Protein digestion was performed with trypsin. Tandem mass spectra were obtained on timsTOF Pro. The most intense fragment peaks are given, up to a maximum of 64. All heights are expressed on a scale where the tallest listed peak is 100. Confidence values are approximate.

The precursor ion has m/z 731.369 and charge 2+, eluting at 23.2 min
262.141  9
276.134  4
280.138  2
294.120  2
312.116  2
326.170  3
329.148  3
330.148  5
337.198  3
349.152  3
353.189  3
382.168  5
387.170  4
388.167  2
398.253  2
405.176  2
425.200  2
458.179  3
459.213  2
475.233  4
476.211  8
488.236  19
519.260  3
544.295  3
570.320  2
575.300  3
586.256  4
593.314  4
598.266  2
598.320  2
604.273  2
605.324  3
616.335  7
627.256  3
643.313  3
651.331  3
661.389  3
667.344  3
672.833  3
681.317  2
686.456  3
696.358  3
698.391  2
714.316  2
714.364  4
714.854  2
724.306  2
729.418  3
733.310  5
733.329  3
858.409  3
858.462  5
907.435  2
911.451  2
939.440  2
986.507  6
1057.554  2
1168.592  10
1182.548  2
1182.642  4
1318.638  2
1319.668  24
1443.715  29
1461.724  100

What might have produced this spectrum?
EFQAQELKPEDK, almost certain

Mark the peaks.
262.141 [y2]; 329.148 [internal AQE]; 387.170 [b3-H2O]; 405.176 [b3]; 475.233 [internal FQAQ]; 476.211 [b4]; 488.236 [y4]; 586.256 [b5-H2O]; 593.314 [y10^2+]; 598.320 [y5-H2O]; 604.273 [b5]; 616.335 [y5]; 729.418 [y6]; 733.310 [b6]; 858.462 [y7]; 986.507 [y8]; 1057.554 [y9]; 1168.592 [y10-NH3]; 1461.724 [precursor]